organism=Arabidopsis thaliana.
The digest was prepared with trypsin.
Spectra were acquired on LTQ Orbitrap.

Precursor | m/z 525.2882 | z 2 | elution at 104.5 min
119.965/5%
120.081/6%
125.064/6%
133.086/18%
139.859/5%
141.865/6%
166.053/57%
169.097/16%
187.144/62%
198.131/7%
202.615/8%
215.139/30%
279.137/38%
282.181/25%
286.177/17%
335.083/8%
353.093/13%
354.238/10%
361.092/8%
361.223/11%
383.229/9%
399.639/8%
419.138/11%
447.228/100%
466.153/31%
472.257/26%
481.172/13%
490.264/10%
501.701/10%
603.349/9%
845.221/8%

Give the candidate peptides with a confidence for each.
- TLAFGIPAIM[+15.9949] (confidence 99%)

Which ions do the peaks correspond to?
- 166.053: y(1)
- 279.137: y(2)
- 447.228: y(4)
- 215.139: b(2)
- 286.177: b(3)
- 490.264: b(5)
- 603.349: b(6)
- 383.229: y(4)-CH4SO
- 472.257: b(5)-H2O
- 187.144: a(2)
- 169.097: internal-PA
- 282.181: internal-IPA
- 120.081: imm. F